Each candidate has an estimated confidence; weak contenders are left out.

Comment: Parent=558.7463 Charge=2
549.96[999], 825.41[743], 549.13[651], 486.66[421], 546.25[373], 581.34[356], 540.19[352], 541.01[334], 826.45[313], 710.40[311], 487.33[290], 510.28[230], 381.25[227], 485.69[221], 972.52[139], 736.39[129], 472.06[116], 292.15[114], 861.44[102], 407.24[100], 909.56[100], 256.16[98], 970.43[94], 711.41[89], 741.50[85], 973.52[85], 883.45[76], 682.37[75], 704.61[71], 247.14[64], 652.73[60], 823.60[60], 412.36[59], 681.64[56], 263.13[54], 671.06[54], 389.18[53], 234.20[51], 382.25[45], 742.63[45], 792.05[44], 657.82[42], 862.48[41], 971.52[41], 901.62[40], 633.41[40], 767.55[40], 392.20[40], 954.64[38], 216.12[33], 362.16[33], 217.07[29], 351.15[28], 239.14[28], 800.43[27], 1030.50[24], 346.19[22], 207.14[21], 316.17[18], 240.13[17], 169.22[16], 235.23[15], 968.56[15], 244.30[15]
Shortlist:
1. SGFDEAEFSK: 99%
Mods: none
Monoisotopic mass: 1115.4771 Da
Error: +0.8 ppm
Matched intensity: 54%
Bond coverage: 8 of 9
Fragment matches: y2-H2O at 216.12, y2 at 234.20, b3 at 292.15, y3 at 381.25, y3 isotope at 382.25, b4-H2O at 389.18, b4 at 407.24, y8^2 at 486.66, y4 at 510.28, p-H2O^2 at 549.96, y5 at 581.34, y6 at 710.40, y6 isotope at 711.41, b7 at 736.39, y7 at 825.41, y7 isotope at 826.45, b8 at 883.45, b9 at 970.43, b9 isotope at 971.52, y8 at 972.52, y8 isotope at 973.52

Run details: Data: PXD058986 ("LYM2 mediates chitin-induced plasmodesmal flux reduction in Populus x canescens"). The sample material stems from Populus tremula x Populus alba. The proteins had been digested by trypsin. Measurements were performed with LTQ Orbitrap Velos as the instrument. Fragment tolerance: 0.5 m/z.